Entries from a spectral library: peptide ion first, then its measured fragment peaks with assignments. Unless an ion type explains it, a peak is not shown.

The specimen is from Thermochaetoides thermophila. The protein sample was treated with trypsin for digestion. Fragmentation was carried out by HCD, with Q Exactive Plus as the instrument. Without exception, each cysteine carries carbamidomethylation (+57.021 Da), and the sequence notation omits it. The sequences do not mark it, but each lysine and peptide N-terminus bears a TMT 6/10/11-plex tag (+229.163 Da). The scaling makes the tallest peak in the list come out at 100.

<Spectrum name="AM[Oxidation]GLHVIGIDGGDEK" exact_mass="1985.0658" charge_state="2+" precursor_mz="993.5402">
<mzs>961.538 734.387 1019.519 1132.602 691.407 505.317 230.170 790.476 1231.669 1188.693 849.413 903.560 755.405 1368.730 376.275 554.349 854.476 967.558 1252.690 618.347 301.206 1417.760 984.539 960.581 1073.661 590.353 1481.771 448.241 273.211 677.365 384.242 1546.812 1539.834 441.265 1538.824 505.265 1024.578 843.435 237.134 826.482 727.411</mzs>
<intensities>100 25 23 20 13 13 12 11 9 9 8 8 8 7 7 7 7 5 4 4 4 4 3 3 2 2 2 2 2 2 2 2 2 2 1 1 1 1 1 1 1</intensities>
<label>"prec-CH4SO++" "y5" "y8" "y9" "b5-CH4SO" "y2" "intact tag" "b6-CH4SO" "y10" "b10-CH4SO" "y6" "b7-CH4SO" "b5" "y11" "y1" "b4-CH4SO" "b6" "b7" "b10" "b4" "b1" "b13-CH4SO" "prec-H2O++" "b8-CH4SO" "b9-CH4SO" "a4" "b13" "b2" "a1" "y4" "b2-CH4SO" "b14-CH4SO" "y13 13C" "b3-CH4SO" "y13" "b3" "b8" "y14++" "internal HV" "a6" "a5"</label>
</Spectrum>
Posterior probability: 99%

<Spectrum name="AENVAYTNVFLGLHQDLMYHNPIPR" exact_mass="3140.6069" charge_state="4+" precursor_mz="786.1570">
<mzs>714.397 643.360 136.075 544.292 482.307 976.001 877.459 596.354 760.873 733.409 902.469 1383.681 845.926 1092.549 110.071 1255.622 896.472 1140.595 272.171 1027.513 978.506 615.366 216.097 1520.742 1082.560 1133.079 120.080 960.495 1074.542 1025.537 1191.618 255.145 1001.518 186.123 1123.569 430.249 1214.619 849.464 175.119 266.124 214.118 308.170 230.169 1205.613 315.165 318.180</mzs>
<intensities>100 51 50 45 37 31 30 26 25 24 21 20 20 20 19 18 17 16 14 13 10 10 10 9 9 8 8 7 7 7 7 7 6 5 5 5 5 5 5 4 4 4 4 4 4 4</intensities>
<label>"b5" "b4" "Imm-Y" "b3" "y4" "y16++" "b6" "y5" "y12++" "y6" "y15++" "y11" "y14++" "b8" "Imm-H" "y10" "y7" "y9" "y2" "y8" "b7" "a4" "internal TN" "y12" "y18++" "y19++" "Imm-F" "b7-H2O" "b8-H2O" "y17++" "b9" "y2-NH3" "b16++" "internal NV-CO" "b18++" "b2" "y20++" "a6" "y1" "internal HQ" "internal NV" "internal GLH" "intact tag" "y20-H2O++" "internal TNV" "internal FLG"</label>
</Spectrum>
Posterior probability: 99%